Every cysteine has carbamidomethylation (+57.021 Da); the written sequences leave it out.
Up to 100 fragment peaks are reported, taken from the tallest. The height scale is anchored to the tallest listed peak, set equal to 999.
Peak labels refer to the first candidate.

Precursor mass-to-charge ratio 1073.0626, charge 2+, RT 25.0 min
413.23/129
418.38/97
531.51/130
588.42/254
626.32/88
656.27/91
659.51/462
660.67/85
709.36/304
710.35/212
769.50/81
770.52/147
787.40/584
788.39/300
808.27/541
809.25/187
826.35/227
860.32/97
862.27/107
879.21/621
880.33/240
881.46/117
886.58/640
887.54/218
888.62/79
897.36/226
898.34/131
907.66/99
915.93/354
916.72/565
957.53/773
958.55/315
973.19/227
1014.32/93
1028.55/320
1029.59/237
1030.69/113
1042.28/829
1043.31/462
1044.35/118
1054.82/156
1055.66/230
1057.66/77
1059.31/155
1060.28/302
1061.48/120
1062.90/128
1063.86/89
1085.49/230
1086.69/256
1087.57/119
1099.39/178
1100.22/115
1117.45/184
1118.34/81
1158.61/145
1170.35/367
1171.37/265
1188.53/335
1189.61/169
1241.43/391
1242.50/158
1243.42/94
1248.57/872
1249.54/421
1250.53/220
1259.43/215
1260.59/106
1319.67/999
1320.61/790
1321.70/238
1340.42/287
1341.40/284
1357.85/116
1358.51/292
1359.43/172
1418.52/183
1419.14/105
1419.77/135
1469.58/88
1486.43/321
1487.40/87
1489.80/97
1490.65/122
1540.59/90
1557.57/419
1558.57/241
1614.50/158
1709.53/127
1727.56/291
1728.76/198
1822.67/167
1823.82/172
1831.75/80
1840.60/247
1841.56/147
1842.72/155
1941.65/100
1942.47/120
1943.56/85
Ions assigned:
- 418.38: y4
- 531.51: y5 +L
- 588.42: y6 +G
- 659.51: y7 +A
- 787.40: y8 +Q
- 886.58: y9 +V
- 957.53: y10 +A
- 1028.55: y11 +A
- 1085.49: y12 +G
- 1248.57: y13 +Y
- 1319.67: y14 +A
- 1418.52: y15 +V
- 1489.80: y16 +A
- 915.93: y19++ +PDE
- 973.19: y20++ +N
- 656.27: b6
- 826.35: b8 +AV
- 897.36: b9 +A
- 1060.28: b10 +Y
- 1117.45: b11 +G
- 1188.53: b12 +A
- 1259.43: b13 +A
- 1358.51: b14 +V
- 1486.43: b15 +Q
- 1557.57: b16 +A
- 709.36: b7-H2O
- 808.27: b8-H2O
- 1042.28: b10-H2O
- 1099.39: b11-H2O
- 1241.43: b13-H2O
- 1469.58: b15-NH3
- 1540.59: b16-NH3
- 660.67: y7 13C
- 788.39: y8 13C
- 887.54: y9 13C
- 898.34: b9 13C
- 958.55: y10 13C
- 1029.59: y11 13C
- 1043.31: b10-H2O 13C
- 1061.48: b10 13C
- 1100.22: b11-H2O 13C
- 1118.34: b11 13C
- 1189.61: b12 13C
- 1249.54: y13 13C
- 1260.59: b13 13C
- 1320.61: y14 13C
- 1359.43: b14 13C
- 1487.40: b15 13C
- 1558.57: b16 13C
Rank 1: SINPDEAVAYGAAVQAGLLTGK, 99%
Mods: none
Formula: C94H153N25O32
Calculated monoisotopic mass: 2144.1113 Da
Share of listed intensity explained: 63%
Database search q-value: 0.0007
Residues the ladder does not order: S1-I2, P4-E6, L19-K22

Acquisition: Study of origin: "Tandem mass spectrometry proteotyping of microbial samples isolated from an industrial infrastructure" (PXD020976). The peptides result from digestion with trypsin. Spectra were acquired on LTQ Orbitrap. Fragment m/z values are accurate only to about 0.5.